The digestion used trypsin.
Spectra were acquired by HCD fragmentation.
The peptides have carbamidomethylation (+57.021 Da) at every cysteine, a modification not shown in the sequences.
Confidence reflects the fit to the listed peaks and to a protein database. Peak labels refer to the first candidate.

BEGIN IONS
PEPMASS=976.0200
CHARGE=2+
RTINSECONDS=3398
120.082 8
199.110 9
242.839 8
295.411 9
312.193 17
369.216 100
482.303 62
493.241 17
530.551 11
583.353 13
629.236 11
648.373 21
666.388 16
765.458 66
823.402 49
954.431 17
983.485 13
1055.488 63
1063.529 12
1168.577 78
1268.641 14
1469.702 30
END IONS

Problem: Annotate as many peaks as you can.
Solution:
493.241	y5
823.402	y8
954.431	y9
1055.488	y10
1168.577	y11
199.110	b2
312.193	b3
369.216	b4
482.303	b5
583.353	b6
666.388	b7-H2O
765.458	b8-H2O

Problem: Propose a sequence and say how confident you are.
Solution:
1. [Acetyl]-VGLGITTVLTMTTQSSGSR [99%]

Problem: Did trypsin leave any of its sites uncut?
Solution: No missed sites.

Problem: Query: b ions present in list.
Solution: b2, b3, b4, b5 and b6.

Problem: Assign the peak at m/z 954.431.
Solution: The peak at m/z 954.431 is the ion y9, which here means the last 9 residues (MTTQSSGSR), charge 1+.